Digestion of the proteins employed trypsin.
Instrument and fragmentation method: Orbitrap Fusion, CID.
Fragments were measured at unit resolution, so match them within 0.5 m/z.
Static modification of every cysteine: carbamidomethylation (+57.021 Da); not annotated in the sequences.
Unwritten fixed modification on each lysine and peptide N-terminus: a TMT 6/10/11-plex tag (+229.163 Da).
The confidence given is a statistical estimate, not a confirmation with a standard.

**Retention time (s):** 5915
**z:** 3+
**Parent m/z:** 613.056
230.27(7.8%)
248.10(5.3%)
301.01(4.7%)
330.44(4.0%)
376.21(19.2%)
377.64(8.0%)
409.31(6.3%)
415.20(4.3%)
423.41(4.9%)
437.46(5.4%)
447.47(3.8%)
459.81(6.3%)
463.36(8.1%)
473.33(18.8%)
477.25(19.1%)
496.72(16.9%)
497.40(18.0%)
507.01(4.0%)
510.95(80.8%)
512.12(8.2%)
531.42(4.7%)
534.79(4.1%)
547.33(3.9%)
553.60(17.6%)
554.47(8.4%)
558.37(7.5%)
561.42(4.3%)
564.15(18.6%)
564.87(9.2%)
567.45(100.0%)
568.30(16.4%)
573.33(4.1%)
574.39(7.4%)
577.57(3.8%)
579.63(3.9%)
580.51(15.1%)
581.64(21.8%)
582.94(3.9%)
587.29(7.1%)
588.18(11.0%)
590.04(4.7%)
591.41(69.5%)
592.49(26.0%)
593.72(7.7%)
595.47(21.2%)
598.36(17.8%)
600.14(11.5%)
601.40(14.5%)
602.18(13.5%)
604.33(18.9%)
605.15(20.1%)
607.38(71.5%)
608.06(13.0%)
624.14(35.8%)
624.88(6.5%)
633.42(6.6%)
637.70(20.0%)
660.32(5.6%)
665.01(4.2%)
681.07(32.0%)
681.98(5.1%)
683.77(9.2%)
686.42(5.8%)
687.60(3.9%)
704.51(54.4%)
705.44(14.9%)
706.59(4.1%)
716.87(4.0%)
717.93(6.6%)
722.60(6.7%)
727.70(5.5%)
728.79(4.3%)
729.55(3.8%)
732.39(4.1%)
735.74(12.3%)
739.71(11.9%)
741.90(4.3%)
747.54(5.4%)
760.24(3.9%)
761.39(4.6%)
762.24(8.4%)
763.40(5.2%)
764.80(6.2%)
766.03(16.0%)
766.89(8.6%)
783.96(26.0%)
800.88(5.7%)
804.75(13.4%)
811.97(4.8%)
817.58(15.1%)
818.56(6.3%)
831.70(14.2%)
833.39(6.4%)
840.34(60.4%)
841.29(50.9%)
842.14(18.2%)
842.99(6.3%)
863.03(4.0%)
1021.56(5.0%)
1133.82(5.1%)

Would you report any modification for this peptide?
None.

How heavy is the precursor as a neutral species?
With 1.00728 as the proton mass, (m/z − 1.00728) × 3 = 1836.146 Da.

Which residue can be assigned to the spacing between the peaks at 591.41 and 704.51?
A residue mass of 113.08, that of leucine or isoleucine (L/I), matches the observed gap of 113.10.

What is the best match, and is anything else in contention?
1) KTQGFILNTK (prob. 0.99)

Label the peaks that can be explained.
376.21 → y(1)
477.25 → y(2)
591.41 → y(3)
704.51 → y(4)
817.58 → y(5)
1021.56 → y(7)
587.29 → b(1)
510.95 → b(5)++
1133.82 → b(6)
567.45 → b(6)++
624.14 → b(7)++
681.07 → b(8)++
573.33 → y(3)-H2O
686.42 → y(4)-H2O
607.38 → prec-H2O+++
592.49 → y(3) iso1
705.44 → y(4) iso1
818.56 → y(5) iso1

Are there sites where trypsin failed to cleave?
Uncut after K1; total 1.